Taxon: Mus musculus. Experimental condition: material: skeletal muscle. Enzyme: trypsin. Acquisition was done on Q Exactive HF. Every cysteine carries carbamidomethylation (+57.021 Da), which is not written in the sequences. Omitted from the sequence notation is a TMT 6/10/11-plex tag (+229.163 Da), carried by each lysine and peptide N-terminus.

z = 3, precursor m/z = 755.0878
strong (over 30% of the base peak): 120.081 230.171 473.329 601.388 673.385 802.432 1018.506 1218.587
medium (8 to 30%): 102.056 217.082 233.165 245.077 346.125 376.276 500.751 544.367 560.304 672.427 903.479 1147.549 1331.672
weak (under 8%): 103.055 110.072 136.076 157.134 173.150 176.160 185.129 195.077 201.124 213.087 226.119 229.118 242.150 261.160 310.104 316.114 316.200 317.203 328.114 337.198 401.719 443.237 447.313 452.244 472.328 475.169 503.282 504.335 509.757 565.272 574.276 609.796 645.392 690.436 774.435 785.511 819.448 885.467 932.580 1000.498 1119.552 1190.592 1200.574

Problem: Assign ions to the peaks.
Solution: 376.28 -> y1 | 473.33 -> y2 | 544.37 -> y3 | 601.39 -> y4 | 672.43 -> y5 | 785.51 -> y6 | 932.58 -> y7 | 317.20 -> b1 | 503.28 -> b2 | 560.30 -> b3 | 673.39 -> b4 | 802.43 -> b5 | 903.48 -> b6 | 1018.51 -> b7 | 1147.55 -> b8 | 1218.59 -> b9 | 1331.67 -> b10 | 885.47 -> b6-H2O | 1000.50 -> b7-H2O | 1200.57 -> b9-H2O | 645.39 -> a4 | 774.44 -> a5 | 1119.55 -> a8 | 1190.59 -> a9 | 157.13 -> internal AL-CO | 185.13 -> internal AL | 217.08 -> internal TD | 226.12 -> internal GAP | 233.17 -> internal LF-CO | 242.15 -> internal LAG | 245.08 -> internal DE | 261.16 -> internal LF | 316.11 -> internal DEA | 328.11 -> internal ETD-H2O | 346.13 -> internal ETD | 475.17 -> internal ETDE | 102.06 -> immonium E | 120.08 -> immonium F | 230.17 -> cleaved tag

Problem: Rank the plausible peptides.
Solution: SWGLETDEALFLAGAPK (0.99)